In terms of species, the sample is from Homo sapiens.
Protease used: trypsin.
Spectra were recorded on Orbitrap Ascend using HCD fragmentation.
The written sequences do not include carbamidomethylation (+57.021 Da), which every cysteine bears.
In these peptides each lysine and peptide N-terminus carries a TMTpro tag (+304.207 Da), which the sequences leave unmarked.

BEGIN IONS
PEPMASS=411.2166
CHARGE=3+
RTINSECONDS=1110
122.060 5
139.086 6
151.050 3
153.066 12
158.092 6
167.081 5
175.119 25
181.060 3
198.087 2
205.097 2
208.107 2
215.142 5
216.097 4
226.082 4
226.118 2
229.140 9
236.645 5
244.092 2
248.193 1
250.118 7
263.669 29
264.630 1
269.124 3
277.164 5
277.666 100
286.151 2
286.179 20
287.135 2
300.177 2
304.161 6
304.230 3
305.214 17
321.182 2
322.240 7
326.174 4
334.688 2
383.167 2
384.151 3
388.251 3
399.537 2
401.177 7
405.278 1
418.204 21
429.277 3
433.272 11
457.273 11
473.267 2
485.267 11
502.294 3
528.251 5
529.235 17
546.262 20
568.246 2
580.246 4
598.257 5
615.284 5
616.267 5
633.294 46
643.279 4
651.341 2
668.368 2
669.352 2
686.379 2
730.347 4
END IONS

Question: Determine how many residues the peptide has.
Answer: Number of residues: 8.

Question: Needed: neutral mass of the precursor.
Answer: 1230.628 Da = 3 × (m/z − 1.00728).

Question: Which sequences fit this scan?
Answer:
1) QS(-h2o)PSQNER	90%

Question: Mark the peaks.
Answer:
| m/z | ion |
|---|---|
| 633.294 | y5+ |
| 175.119 | y1+ |
| 418.204 | y3+ |
| 546.262 | y4+ |
| 305.214 | tag ion |
| 529.235 | y4-NH3+ |
| 433.272 | b1+ |
| 485.267 | b2-NH3+ |
| 401.177 | y3-NH3+ |
| 304.161 | y2+ |
| 158.092 | y1-NH3+ |
| 528.251 | y4-H2O+ |
| 616.267 | y5-NH3+ |
| 615.284 | y5-H2O+ |
| 730.347 | y6+ |
| 502.294 | b2+ |
| 287.135 | y2-NH3+ |
| 668.368 | b4-H2O+ |
| 286.151 | y2-H2O+ |
| 686.379 | b4+ |
| 669.352 | b4-NH3+ |
| 264.630 | y4-H2O++ |
| 405.278 | a1+ |

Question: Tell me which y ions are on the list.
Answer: y1, y2, y3, y4, y5 and y6.

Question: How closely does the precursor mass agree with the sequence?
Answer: The deviation from the calculated m/z of 411.2165 is +0.2 ppm.

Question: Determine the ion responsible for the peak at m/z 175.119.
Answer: The annotation at m/z 175.119 is y1+, which stands for the last residue (R), charge 1+.

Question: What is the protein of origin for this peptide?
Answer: Adenomatous polyposis coli protein (APC, P25054), residues 1041 to 1048.